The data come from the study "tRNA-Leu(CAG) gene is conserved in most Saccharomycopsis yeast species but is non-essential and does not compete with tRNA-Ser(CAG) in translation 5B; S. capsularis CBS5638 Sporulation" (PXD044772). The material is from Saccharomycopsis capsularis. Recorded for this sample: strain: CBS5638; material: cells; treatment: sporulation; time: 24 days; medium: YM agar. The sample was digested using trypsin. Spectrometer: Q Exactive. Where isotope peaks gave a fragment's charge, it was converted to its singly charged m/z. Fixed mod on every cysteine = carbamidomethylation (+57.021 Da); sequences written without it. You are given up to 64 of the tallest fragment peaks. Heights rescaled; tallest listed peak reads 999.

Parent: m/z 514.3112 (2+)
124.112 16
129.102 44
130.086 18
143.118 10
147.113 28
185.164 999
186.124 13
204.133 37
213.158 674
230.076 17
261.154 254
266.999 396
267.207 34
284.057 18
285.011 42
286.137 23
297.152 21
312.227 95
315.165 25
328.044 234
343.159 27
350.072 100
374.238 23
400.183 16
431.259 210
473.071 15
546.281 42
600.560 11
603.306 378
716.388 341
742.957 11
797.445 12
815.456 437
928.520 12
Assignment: IVIVGDGVAGK, probability 0.45 / VLVLGLDGGGK, probability 0.40
The evidence is split between these peptides.
Matched peaks, assuming the first:
129.10	y1-H2O
130.09	y1-NH3
147.11	y1
185.16	a2
186.12	y2-H2O
204.13	y2
213.16	b2
230.08	int(GDG)
312.23	int(VIV)
343.16	int(DGVA)
374.24	y4
431.26	y5
546.28	y6
603.31	y7
797.45	y9-H2O
815.46	y9